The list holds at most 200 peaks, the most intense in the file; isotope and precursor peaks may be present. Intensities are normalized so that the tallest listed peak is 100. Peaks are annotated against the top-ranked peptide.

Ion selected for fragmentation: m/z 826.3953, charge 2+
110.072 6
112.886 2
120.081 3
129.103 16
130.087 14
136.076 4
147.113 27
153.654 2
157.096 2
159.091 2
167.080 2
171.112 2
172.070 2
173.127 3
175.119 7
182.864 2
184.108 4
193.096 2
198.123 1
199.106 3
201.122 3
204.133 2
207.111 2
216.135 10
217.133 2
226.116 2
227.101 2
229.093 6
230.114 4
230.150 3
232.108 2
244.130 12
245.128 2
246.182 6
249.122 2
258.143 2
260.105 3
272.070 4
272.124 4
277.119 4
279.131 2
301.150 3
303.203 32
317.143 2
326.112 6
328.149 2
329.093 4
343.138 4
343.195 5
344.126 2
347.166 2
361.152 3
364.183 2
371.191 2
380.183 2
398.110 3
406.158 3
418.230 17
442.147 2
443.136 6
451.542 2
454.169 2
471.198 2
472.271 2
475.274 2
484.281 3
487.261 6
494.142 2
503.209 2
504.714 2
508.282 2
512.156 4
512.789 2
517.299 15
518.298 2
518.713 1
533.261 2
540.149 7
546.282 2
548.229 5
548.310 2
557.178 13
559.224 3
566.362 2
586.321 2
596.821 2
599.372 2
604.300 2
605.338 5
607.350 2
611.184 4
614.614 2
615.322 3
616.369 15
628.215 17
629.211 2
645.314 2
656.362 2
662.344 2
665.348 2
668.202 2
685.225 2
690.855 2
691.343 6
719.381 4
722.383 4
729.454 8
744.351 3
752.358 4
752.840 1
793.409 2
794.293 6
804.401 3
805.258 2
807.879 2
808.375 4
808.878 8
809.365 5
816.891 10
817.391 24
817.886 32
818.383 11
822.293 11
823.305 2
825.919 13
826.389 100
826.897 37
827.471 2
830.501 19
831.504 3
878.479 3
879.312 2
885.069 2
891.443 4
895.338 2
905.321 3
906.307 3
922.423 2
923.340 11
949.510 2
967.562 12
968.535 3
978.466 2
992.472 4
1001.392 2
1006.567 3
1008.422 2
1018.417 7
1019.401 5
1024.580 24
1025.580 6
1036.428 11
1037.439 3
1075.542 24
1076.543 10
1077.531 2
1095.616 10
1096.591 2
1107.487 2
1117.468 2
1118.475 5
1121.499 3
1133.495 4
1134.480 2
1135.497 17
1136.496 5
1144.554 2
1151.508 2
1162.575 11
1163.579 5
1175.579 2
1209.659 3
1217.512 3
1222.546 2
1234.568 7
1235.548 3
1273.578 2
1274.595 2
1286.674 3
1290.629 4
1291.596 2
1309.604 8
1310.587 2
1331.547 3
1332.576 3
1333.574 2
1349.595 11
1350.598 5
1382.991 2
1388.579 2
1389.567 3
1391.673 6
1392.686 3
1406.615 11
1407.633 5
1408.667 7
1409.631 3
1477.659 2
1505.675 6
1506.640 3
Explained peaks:
precursor-NH3 2+: 817.886
y3: 303.203
y1: 147.113
precursor-H2O 2+: 817.391
y10: 1024.580
y8: 830.501
b7: 628.215
y4: 418.230
b12: 1135.497
y1-H2O: 129.103
y5: 517.299
y6: 616.369
y1-NH3: 130.087
b6: 557.178
y9: 967.562
b11: 1036.428
b14: 1349.595
b15: 1406.615
precursor-NH3 2+ iso1: 818.383
b9: 822.293
b10: 923.340
y11: 1095.616
y7: 729.454
b13: 1234.568
b6-NH3: 540.149
b11-H2O: 1018.417
b5: 443.136
imm H: 110.072
y10 iso1: 1025.580
int NN: 229.093
b16: 1505.675
y2: 246.182
b11-NH3: 1019.401
b14 iso1: 1350.598
b12-NH3: 1118.475
y12 2+: 605.338
b12 iso1: 1136.496
b3: 272.070
b4: 329.093
int VDG: 272.124
b7-NH3: 611.184
int GGNN: 343.138
y15 2+: 719.381
y8 iso1: 831.504
y12: 1209.659
b14-NH3: 1332.576
b11 iso1: 1037.439
y9 2+: 484.281
y10-H2O: 1006.567
b10-NH3: 906.307
y10 2+: 512.789
y11 2+: 548.310
b14-NH3 iso1: 1333.574
int GV: 157.096
int VVDG: 371.191
int GN: 172.070
y12-NH3 2+: 596.821
y9-H2O 2+: 475.274
y5 iso1: 518.298
b11 2+: 518.713
Proposed sequence: C[Pyro-carbamidomethyl]AGGNNAGHTIVVDGVK 0.75 or something else 0.25
Observed mass: 1650.776 Da

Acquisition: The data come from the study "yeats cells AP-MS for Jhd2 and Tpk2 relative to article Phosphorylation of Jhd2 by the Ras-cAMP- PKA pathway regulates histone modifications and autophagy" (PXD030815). Source species: Saccharomyces cerevisiae. Recorded for this sample: material: affinity-purified protein complexes from cell lysate; medium: YPD rich medium; time: grown to OD600 1.0; extract: anti-FLAG or IgG bead affinity purification, on-bead trypsin digest. Proteolysis was carried out with trypsin. MS2 spectra: HCD, acquired on Q Exactive HF.